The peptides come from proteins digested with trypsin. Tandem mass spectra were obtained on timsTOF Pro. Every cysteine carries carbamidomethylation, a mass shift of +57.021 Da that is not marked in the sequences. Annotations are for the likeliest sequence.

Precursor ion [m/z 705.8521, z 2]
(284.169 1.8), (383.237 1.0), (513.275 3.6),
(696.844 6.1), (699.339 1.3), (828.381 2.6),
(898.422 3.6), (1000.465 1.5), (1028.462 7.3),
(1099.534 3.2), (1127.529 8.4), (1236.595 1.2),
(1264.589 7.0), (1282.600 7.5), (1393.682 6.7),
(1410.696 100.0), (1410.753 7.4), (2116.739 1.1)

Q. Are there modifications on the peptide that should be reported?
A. No reportable modification.

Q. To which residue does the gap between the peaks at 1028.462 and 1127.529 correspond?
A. The difference is 99.067, which corresponds to valine (V), residue mass 99.068.

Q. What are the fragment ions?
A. y2 = 284.169, y3 = 383.237, y8 = 898.422, b4 = 513.275, b6 = 699.339, b7 = 828.381, b9 = 1028.462, b10 = 1127.529, b11 = 1264.589, a9 = 1000.465, a10 = 1099.534, a11 = 1236.595, prec-H2O²⁺ = 696.844, prec = 1410.696

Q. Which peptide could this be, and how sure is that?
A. RLQDGEEAEVHK
Probability correct: 0.99

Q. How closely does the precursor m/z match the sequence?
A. The computed m/z is 705.8522; the error is therefore -0.2 ppm.

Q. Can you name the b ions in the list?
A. b4, b6, b7, b9, b10 and b11.

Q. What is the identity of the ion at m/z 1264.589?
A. m/z 1264.589 is identified as b11, representing the first 11 residues (RLQDGEEAEVH), charge 1+.